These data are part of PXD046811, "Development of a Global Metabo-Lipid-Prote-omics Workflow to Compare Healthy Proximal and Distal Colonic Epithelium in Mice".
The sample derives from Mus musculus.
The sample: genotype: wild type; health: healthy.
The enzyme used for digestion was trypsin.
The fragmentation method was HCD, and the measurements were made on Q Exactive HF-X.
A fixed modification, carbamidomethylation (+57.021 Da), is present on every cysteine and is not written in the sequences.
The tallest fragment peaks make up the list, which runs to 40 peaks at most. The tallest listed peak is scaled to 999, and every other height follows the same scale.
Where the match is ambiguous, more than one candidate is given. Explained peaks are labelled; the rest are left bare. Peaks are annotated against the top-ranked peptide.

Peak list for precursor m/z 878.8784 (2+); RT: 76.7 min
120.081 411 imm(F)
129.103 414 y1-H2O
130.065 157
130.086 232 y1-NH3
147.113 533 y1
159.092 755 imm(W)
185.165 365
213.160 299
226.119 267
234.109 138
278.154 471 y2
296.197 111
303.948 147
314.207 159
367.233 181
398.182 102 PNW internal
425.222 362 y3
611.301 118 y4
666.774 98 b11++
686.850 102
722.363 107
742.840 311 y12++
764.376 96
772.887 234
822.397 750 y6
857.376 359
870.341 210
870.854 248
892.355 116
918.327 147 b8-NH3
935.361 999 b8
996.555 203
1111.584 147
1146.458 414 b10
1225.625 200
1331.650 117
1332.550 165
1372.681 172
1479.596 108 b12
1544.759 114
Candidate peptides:
* (+43.01)-NDGNYRGDPNWFMK - 35%
Observed mass: 1755.742 Da